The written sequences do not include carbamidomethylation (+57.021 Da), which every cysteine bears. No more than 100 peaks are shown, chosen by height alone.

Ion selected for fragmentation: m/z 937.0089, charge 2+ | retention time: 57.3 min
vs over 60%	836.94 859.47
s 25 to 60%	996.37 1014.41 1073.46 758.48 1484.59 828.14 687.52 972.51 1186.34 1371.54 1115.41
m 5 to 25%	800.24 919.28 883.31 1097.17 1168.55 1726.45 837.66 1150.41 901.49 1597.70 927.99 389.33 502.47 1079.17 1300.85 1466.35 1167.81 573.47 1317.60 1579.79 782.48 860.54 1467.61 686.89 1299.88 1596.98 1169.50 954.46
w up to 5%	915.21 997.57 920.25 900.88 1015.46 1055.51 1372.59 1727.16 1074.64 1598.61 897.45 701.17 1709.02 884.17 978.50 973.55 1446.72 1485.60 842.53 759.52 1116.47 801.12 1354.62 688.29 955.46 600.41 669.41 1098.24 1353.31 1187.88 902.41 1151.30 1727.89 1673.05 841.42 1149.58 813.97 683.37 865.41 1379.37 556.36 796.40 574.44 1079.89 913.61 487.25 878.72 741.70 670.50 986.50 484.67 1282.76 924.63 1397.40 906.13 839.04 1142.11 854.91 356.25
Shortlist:
1. VTPEEMLTLTANALLEK	99%
Modifications: none
Elemental formula: C82H141N19O28S
Theoretical neutral mass: 1871.9914 Da
Precursor error: +6.3 ppm
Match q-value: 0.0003
Source protein: ABC transporter substrate-binding protein (FXB42_10660, A0A5D0WLT4)
Location: 338-354
Taxon: Acetobacterium wieringae
Residues whose order the peaks leave open: V1-T2, P3-E4, M6-L7, N12-A13, E16-K17
Identified fragments: 389.33 y3, 502.47 y4, 687.52 y6, 758.48 y7, 759.52 y7 isotope, 800.24 b7, 801.12 b7 isotope, 836.94 y15++, 841.42 y8-H2O, 859.47 y8, 860.54 y8 isotope, 883.31 b8-H2O, 884.17 b8-H2O isotope, 901.49 b8, 902.41 b8 isotope, 927.99 precursor-H2O++, 954.46 y9-H2O, 972.51 y9, 973.55 y9 isotope, 996.37 b9-H2O, 997.57 b9-H2O isotope, 1014.41 b9, 1015.46 b9 isotope, 1055.51 y10-H2O, 1073.46 y10, 1074.64 y10 isotope, 1115.41 b10, 1116.47 b10 isotope, 1168.55 b11-H2O or y11-H2O, 1186.34 b11 or y11, 1317.60 y12, 1354.62 b13-NH3, 1371.54 b13, 1372.59 b13 isotope, 1446.72 y13, 1467.61 b14-NH3, 1484.59 b14, 1485.60 b14 isotope, 1579.79 b15-H2O, 1597.70 b15, 1598.61 b15 isotope

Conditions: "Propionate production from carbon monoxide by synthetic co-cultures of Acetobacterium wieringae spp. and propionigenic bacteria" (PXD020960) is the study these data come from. Organisms in this study: Acetobacterium wieringae and Anaerotignum neopropionicum DSM 3847. Sample details: strain: Acetobacterium wieringae strain JM + Anaerotignum neopropionicum DSM 3847; material: cell pellet; treatment: carbon monoxide with 20 mM acetate; medium: basal medium with 1 mM formate, 0.1 g/L yeast extract, 20 mM acetate, CO/N2/CO2 (50:30:20) headspace; time: day 4; extract: SDS lysate, in-gel trypsin digest; fraction: gel slice 1. Proteins were cut into peptides with trypsin. Spectra from LTQ Orbitrap, fragmentation method CID. Fragments were measured at unit resolution, so match them within 0.5 m/z.